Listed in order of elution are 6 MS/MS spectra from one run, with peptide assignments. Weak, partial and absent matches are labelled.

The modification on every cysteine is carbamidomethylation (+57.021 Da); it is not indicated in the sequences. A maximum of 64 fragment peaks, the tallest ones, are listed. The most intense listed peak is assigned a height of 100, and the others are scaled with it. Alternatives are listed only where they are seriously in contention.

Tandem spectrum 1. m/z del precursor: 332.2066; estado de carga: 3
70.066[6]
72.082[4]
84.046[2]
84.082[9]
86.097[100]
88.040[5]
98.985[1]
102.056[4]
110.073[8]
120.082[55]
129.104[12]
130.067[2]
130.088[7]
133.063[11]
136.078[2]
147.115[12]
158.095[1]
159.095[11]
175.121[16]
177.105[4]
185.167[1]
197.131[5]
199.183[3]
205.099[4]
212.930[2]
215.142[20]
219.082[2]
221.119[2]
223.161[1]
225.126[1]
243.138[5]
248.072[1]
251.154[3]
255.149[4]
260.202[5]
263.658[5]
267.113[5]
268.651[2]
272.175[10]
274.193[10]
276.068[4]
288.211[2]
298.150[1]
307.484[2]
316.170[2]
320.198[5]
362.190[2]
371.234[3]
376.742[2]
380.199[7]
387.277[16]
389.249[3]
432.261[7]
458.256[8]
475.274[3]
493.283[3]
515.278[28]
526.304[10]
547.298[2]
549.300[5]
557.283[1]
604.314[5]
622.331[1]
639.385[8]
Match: LEILHEIK 98%
Calculated mass: 993.5859 Da
Error: +12.1 ppm
Intensity explained: 48%
Protein match: ERO1-like protein alpha (ERO1A, Q96HE7)
Residues the ladder does not order: L1-E2
Ions assigned:
147.12  y1
260.20  y2
389.25  y3
526.30  y4
263.66  y4 2+
639.39  y5
320.20  y5 2+
376.74  y6 2+
243.14  b2
129.10  y1-H2O
130.09  y1-NH3
371.23  y3-H2O
432.26  y7-H2O 2+
225.13  b2-H2O
215.14  a2
380.20  internal LHE
493.28  internal EILH
84.05  immonium E-H2O
84.08  immonium K-NH3
86.10  immonium L/I
102.06  immonium E
110.07  immonium H

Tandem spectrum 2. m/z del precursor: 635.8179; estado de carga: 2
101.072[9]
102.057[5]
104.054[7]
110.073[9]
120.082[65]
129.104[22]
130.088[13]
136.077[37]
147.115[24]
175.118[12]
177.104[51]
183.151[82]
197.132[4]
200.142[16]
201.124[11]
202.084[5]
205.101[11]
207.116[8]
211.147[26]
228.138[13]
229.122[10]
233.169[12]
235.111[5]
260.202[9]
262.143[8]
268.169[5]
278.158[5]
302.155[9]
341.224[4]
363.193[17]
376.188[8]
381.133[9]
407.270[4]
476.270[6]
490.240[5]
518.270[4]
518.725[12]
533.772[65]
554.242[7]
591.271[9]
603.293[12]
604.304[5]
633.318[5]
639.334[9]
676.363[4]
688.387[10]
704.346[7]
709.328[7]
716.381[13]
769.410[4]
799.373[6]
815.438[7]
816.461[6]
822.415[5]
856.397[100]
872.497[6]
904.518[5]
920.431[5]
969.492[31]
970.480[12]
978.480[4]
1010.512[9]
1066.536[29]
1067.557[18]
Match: GFPIGCYITDK 99%
Calculated mass: 1269.6064 Da
Error: +11.7 ppm
Intensity explained: 64%
Protein match: Transmembrane 9 superfamily member 2 (TM9SF2, Q99805)
Residues the ladder does not order: G1-F2, Y7-I8
Ions assigned:
147.12  y1
262.14  y2
363.19  y3
639.33  y5
799.37  y6
856.40  y7
969.49  y8
1066.54  y9
533.77  y9 2+
205.10  b2
302.16  b3
129.10  y1-H2O
130.09  y1-NH3
177.10  a2
183.15  internal PI-CO
211.15  internal PI
268.17  internal PIG
120.08  immonium F
136.08  immonium Y

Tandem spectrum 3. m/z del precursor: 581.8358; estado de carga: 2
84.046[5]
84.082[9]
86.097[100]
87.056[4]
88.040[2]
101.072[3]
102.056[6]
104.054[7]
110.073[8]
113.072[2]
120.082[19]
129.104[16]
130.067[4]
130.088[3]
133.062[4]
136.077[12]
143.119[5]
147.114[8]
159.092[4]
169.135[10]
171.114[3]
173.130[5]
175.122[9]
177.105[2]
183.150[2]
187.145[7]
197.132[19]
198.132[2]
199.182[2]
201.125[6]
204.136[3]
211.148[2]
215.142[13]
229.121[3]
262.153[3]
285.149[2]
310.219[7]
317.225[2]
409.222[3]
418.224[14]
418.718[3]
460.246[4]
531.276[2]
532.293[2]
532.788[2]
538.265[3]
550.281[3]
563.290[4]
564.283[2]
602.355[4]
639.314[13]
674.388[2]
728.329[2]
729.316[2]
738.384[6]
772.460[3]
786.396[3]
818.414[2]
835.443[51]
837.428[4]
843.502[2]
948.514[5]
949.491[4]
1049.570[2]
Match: ITIPVTFESR 99%
Calculated mass: 1161.6394 Da
Error: +15.2 ppm
Intensity explained: 65%
Protein match: Heat shock protein beta-1 (HSPB1, P04792)
Residues the ladder does not order: none
Ions assigned:
175.12  y1
262.15  y2
538.27  y4
639.31  y5
738.38  y6
835.44  y7
418.22  y7 2+
948.51  y8
1049.57  y9
215.14  b2
772.46  b7
818.41  y7-NH3
409.22  y7-H2O 2+
197.13  b2-H2O
310.22  b3-H2O
187.15  a2
173.13  internal VT-CO
183.15  internal IP-CO
201.13  internal VT
211.15  internal IP
84.05  immonium E-H2O
86.10  immonium L/I
102.06  immonium E
120.08  immonium F

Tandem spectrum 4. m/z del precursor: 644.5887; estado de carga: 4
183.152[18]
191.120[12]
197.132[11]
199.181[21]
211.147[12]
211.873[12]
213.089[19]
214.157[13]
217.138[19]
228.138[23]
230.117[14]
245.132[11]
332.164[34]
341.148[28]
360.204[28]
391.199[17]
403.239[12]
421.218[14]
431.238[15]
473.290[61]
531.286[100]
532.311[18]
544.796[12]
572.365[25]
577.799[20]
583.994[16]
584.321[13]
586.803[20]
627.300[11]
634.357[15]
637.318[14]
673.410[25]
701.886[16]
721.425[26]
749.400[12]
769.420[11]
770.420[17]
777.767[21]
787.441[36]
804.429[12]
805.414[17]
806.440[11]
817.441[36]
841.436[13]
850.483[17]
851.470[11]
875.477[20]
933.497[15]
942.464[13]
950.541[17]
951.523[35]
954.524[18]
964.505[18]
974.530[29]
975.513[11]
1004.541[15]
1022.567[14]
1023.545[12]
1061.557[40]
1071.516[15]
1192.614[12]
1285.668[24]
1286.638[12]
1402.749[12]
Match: none found

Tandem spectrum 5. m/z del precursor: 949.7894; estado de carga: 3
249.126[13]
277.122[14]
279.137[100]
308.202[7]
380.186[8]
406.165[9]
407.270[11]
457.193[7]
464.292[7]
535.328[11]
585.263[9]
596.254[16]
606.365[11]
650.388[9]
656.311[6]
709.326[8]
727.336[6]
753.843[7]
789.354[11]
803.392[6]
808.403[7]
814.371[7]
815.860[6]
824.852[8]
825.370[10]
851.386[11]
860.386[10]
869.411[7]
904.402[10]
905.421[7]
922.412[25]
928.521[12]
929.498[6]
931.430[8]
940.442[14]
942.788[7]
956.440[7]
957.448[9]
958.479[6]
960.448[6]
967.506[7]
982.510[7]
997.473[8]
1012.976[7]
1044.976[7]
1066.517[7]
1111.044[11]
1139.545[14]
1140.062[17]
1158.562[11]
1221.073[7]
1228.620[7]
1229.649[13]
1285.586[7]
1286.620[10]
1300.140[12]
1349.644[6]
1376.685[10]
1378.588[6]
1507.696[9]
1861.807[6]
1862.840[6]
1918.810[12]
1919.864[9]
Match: FEEYGPVIECDIVKDYAFVHMER selected as M+1 80%
Ions assigned:
956.44  y15 2+
1012.98  y16 2+
1111.04  y18 2+
1139.55  y19 2+
1221.07  y20 2+
1285.59  y21 2+
277.12  b2
406.17  b3
1376.69  y11-H2O
803.39  y13-NH3 2+
249.13  a2

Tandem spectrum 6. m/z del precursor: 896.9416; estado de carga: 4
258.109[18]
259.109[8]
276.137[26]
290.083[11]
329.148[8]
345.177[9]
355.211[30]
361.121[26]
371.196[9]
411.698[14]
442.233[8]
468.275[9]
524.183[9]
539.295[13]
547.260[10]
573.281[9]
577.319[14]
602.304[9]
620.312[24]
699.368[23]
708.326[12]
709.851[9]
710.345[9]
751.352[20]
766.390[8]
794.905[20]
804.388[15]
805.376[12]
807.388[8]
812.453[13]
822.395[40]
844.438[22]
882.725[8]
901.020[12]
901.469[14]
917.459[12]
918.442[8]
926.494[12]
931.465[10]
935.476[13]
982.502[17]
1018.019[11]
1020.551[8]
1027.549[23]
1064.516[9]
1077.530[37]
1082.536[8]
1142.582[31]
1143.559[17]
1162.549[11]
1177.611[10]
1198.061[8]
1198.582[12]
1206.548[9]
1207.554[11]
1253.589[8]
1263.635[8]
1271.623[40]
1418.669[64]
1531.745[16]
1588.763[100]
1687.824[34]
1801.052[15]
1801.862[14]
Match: FQSSAVM[+15.9949]ALQE[-18.0106]ACEAYLVGLFEDTNLCAIHAK 40% or FQS[-18.0106]SAVM[+15.9949]ALQEACEAYLVGLFEDTNLCAIHAK 20% or FQSS[-18.0106]AVM[+15.9949]ALQEACEAYLVGLFEDTNLCAIHAK 20% or FQSSAVM[+15.9949]ALQEACE[-18.0106]AYLVGLFEDTNLCAIHAK 5%
The doubt is over which residue is modified.
Ions assigned for the leading candidate:
355.21  y3
699.37  y6
812.45  y7
926.49  y8
1027.55  y9
1142.58  y10
1271.62  y11
1418.67  y12
709.85  y12 2+
1531.75  y13
766.39  y13 2+
1588.76  y14
794.91  y14 2+
1687.82  y15
844.44  y15 2+
982.50  y17 2+
1018.02  y18 2+
1082.54  y19 2+
1162.55  y20 2+
1198.06  y21 2+
1253.59  y22 2+
276.14  b2
620.31  b6
259.11  b2-NH3
602.30  b6-H2O
290.08  internal CE
345.18  internal SSAV
361.12  internal ACE
524.18  internal CEAY

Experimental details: The sample comes from Homo sapiens. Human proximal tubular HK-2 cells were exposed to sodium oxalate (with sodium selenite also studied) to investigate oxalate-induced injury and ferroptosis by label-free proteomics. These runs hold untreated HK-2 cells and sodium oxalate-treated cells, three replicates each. Experimental condition: strain: HK-2; material: cells. Proteins were proteolysed with trypsin. How were the spectra acquired? On Q Exactive, using HCD.